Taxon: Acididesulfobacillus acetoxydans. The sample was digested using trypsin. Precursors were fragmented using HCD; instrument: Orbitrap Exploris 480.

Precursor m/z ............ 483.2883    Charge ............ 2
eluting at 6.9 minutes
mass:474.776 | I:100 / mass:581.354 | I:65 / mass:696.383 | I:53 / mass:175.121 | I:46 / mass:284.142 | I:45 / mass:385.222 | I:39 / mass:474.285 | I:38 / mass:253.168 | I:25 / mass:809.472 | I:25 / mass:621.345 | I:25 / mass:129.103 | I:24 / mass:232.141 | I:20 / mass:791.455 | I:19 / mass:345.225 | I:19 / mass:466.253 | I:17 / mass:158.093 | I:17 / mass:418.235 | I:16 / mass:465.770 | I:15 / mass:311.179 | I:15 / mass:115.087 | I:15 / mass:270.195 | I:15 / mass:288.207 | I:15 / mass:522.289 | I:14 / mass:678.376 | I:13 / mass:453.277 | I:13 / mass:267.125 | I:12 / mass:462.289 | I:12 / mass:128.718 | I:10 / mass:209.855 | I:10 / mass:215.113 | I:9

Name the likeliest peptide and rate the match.
IRDHVLGR [0.99]

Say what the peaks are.
158.093: y1-17
175.121: y1
215.113: y2-17
232.141: y2
253.168: b2-17
270.195: b2
311.179: b5^2+
345.225: y3
385.222: b3
418.235: y7-17^2+
474.285: parent-18^2+
474.776: parent-17^2+
581.354: y5
621.345: b5
678.376: y6-18
696.383: y6
791.455: b7

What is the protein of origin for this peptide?
4Fe-4S ferredoxin, iron-sulphur binding, conserved site (DEACI_1303, A0A8S0X498), residues 128 to 135.

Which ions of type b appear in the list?
b2, b3, b5 and b7.

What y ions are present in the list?
y1, y2, y3, y5 and y6.